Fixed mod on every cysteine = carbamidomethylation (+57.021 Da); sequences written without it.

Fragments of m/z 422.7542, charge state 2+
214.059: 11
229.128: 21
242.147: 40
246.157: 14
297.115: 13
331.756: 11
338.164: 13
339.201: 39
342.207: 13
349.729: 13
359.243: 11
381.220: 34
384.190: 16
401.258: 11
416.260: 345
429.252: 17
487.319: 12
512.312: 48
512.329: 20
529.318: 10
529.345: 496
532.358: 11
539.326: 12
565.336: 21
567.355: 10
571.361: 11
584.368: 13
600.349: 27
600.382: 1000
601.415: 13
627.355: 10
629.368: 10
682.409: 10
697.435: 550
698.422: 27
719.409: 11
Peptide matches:
* FPAIGIAR: near certain
Precursor error: -3.3 ppm
Intensity explained: 88%
Bonds covered: 6 of 7
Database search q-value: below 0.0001
Protein match: 1-deoxy-D-xylulose 5-phosphate reductoisomerase (dxr, B8GWR7)
Location: 308-315
Order taken from the database: A7-R8
Fragment ions: 229.128: y2-NH3, 242.147: AIG internal, 246.157: y2, 339.201: PAIG internal, 359.243: y3, 416.260: y4, 429.252: b4, 512.312: y5-NH3, 529.345: y5, 600.382: y6, 697.435: y7

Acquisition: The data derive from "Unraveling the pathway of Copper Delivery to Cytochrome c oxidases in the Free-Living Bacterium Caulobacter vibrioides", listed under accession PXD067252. The sample originates from Caulobacter vibrioides NA1000. Protein digestion was performed with trypsin. What were the spectra measured on? timsTOF Pro.